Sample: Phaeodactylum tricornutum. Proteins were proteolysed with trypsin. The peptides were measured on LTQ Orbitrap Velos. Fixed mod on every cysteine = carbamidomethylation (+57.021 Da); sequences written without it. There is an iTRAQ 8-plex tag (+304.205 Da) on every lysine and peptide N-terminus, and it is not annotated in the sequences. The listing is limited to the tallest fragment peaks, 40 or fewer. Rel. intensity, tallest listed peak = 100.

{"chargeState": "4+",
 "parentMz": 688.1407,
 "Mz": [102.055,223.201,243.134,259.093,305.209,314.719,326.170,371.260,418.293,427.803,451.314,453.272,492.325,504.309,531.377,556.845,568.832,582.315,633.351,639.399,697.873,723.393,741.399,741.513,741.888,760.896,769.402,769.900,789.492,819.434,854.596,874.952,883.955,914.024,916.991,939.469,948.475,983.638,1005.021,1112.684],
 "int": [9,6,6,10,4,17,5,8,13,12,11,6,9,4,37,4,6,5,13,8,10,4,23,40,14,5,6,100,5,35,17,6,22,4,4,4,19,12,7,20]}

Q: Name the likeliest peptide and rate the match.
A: ILPLLEEVGSEEETEGRLK
Certainty: 99%

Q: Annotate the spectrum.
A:
102.055  imm. E
243.134  int. LE
259.093  int. EE
305.209  tag ion
418.293  b1
451.314  y1
453.272  int. PLLE
504.309  y6++
531.377  b2
568.832  y7++
582.315  int. PLLEE
633.351  y8++
697.873  y9++
741.399  y10++
741.513  b4
760.896  y11-H2O++
769.900  y11++
819.434  y12++
854.596  b5
874.952  y13-H2O++
883.955  y13++
939.469  y14-H2O++
948.475  y14++
983.638  b6
1005.021  y15++
1112.684  b7

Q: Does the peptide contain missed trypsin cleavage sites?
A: Cleavage was missed after R17, for a total of 1.

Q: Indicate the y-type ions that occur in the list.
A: y1, y6, y7, y8, y9, y10, y11, y12, y13, y14 and y15.

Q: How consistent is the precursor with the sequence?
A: Computed m/z 688.1415, giving -1.2 ppm error.

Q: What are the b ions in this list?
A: b1, b2, b4, b5, b6 and b7.